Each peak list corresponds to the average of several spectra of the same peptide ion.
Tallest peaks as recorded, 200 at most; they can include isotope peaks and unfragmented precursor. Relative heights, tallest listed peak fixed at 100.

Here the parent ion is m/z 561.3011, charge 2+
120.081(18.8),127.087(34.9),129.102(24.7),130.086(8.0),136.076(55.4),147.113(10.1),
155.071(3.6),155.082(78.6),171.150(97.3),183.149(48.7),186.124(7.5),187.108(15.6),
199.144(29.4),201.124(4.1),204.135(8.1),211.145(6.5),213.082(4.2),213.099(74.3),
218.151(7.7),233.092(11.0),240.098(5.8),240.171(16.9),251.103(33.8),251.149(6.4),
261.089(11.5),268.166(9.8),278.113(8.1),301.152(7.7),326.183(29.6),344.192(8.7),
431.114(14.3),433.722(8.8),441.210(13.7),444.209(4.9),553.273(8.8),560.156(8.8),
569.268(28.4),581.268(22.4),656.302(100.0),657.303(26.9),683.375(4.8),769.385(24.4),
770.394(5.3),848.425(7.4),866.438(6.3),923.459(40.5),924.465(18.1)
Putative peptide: VVGPISGADLHG (prob. 0.99)
Modifications: none | Chemical formula: C49H80N14O16 | Calculated mass: 1120.5877 Da | Bonds covered: 8 of 11 | Taxon: Homo sapiens | Order taken from the database: G7-A8, H11-G12
Peaks accounted for:
127.09: int GP-CO
155.08: int GP
171.15: a2
183.15: int PI-CO
199.14: b2
201.12: int IS
211.15: int PI
213.10: y2
251.15: int LH
268.17: int GPI
326.18: y3
433.72: y9 2+
441.21: y4
569.27: y6
656.30: y7
657.30: y7 isotope
769.39: y8
770.39: y8 isotope
848.43: y9-H2O
866.44: y9
923.46: y10
924.47: y10 isotope

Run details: Taxonomy: Homo sapiens. MS/MS fragmentation: HCD.